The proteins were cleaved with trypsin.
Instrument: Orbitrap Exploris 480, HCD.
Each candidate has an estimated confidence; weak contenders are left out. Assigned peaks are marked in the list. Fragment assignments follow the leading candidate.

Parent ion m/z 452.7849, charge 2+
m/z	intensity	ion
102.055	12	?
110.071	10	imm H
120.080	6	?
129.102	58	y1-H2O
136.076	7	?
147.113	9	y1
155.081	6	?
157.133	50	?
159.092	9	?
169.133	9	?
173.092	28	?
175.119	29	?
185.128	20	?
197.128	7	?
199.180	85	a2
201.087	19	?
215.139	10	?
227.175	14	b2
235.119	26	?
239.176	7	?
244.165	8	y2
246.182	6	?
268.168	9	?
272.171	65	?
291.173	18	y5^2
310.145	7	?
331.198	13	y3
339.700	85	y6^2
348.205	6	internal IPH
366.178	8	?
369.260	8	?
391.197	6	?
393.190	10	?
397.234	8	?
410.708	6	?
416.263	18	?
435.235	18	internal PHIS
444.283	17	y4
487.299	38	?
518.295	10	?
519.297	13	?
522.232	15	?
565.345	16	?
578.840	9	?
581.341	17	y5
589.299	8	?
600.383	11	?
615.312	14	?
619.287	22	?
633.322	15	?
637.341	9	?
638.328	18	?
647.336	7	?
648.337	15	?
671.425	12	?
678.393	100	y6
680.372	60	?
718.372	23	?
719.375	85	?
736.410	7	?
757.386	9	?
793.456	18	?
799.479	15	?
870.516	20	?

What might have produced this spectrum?
LIPHISPK, 0.99
Further peaks fit a co-eluting peptide: AEASKAQAIAGIAR/3 at m/z 452.93, with 175.119 [y1], 201.087 [b2], 416.263 [y4], 487.299 [y5], 600.383 [y6], 757.386 [b8], 799.479 [y8], 870.516 [y9]